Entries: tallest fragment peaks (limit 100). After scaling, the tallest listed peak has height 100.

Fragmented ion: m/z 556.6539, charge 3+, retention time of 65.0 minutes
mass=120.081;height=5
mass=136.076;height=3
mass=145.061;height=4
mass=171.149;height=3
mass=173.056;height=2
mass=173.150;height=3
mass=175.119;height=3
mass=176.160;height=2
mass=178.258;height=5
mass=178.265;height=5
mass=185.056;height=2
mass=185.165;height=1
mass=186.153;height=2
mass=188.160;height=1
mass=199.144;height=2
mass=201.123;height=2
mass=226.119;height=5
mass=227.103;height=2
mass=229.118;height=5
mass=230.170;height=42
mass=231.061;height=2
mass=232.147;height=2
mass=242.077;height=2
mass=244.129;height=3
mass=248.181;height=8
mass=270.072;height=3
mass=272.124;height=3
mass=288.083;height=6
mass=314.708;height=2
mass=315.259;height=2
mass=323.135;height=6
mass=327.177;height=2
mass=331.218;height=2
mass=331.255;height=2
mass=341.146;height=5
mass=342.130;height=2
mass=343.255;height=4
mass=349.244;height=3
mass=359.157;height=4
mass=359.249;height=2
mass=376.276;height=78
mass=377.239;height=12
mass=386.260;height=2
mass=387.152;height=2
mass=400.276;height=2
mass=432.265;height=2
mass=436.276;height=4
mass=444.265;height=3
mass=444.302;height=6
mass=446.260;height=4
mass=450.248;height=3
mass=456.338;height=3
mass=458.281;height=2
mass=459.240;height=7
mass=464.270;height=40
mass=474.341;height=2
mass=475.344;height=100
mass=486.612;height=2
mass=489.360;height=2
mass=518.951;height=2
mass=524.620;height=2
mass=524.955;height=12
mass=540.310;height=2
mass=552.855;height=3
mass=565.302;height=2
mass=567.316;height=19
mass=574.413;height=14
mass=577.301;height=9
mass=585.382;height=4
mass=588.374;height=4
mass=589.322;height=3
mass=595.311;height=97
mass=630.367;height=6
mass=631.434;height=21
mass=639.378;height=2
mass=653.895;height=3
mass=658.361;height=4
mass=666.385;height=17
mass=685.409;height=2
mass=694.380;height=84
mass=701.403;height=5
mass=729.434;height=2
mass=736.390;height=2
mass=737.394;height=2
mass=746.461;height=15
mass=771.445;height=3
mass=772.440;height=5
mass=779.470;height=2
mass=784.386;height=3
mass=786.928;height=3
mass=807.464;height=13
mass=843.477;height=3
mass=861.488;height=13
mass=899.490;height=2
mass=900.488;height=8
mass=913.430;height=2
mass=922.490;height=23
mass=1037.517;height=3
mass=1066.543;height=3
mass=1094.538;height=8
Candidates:
- (+229.16)-FSMVIDN(+0.98)GVVK(+229.16) - almost certain, 99%
Modifications: a TMT 6/10/11-plex tag on the N-terminus, deamidation on N7 and a TMT 6/10/11-plex tag on K11
Theoretical neutral mass: 1666.9370 Da
Intensity explained: 77%
Residues the ladder does not order: none
Peak annotations:
| m/z | ion |
|---|---|
| 120.081 | imm. F |
| 145.061 | internal N(+0.98)G-CO |
| 171.149 | internal VV-CO |
| 173.056 | internal N(+0.98)G |
| 199.144 | internal VV |
| 201.123 | internal ID-CO |
| 229.118 | internal ID |
| 230.170 | cleaved tag |
| 231.061 | internal DN(+0.98) |
| 272.124 | internal N(+0.98)GV |
| 288.083 | internal DN(+0.98)G |
| 349.244 | a1 |
| 359.249 | y1-NH3 |
| 376.276 | y1 |
| 377.239 | b1 |
| 387.152 | internal DN(+0.98)GV |
| 436.276 | a2 |
| 446.260 | b2-H2O |
| 464.270 | b2 |
| 475.344 | y2 |
| 567.316 | a3 |
| 574.413 | y3 |
| 577.301 | b3-H2O |
| 595.311 | b3 |
| 631.434 | y4 |
| 666.385 | a4 |
| 694.380 | b4 |
| 729.434 | y5-NH3 |
| 746.461 | y5 |
| 779.470 | a5 |
| 807.464 | b5 |
| 843.477 | y6-H2O |
| 861.488 | y6 |
| 922.490 | b6 |
| 1037.517 | b7 |
| 1066.543 | a8 |
| 1094.538 | b8 |

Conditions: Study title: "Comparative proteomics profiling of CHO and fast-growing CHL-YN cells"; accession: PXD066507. Source organism: Cricetulus griseus. Conditions of this sample: tmt channels: CHO-K1-IgG cells, CHL-YN-IgG cells, lung tissue (triplicates); fraction: 12. The proteins were cleaved with trypsin. The fragmentation method was HCD, and the measurements were made on Orbitrap Fusion Lumos.